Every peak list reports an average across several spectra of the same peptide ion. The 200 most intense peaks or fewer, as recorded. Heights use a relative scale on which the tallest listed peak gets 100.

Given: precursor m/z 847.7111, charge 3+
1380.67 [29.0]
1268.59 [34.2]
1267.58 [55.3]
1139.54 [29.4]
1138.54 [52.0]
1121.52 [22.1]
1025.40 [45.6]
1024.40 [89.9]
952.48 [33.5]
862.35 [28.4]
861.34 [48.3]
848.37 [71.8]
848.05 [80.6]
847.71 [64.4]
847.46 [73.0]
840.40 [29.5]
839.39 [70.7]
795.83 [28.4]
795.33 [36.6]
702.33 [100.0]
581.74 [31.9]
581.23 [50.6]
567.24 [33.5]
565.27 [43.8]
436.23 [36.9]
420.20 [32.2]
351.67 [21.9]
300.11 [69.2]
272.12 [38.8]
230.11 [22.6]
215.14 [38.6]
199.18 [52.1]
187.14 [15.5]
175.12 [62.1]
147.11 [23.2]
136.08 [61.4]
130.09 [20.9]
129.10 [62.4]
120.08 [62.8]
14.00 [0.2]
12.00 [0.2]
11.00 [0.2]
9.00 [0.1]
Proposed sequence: C[+39.9949]RPGMFEYHLEGEIHHEFNR
Confidence in the match: 99%
Mods: cyclised carbamidomethylation on C1 | Calculated mass: 2540.1114 Da | Intensity explained: 81% | Stretches of unproven order: C1-R2, P3-E7, G12-E13, F18-N19
Annotated peaks:
120.08: Imm-F
136.08: Imm-Y
175.12: y1
272.12: a2
300.11: b2
351.67: y5++
420.20: y6++
436.23: y3
565.27: y4
581.23: b9++
581.74: b9++ iso1
702.33: y5
795.33: b13++
795.83: b13++ iso1
839.39: y6
840.40: y6 iso1
847.71: p+++
848.05: p+++ iso1
848.37: p+++ iso2
861.34: b7
862.35: b7 iso1
952.48: y7
1024.40: b8
1025.40: b8 iso1
1121.52: y18++
1138.54: y9
1139.54: y9 iso1
1267.58: y10
1268.59: y10 iso1
1380.67: y11

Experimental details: Sample organism: Escherichia coli. Fragmentation by HCD.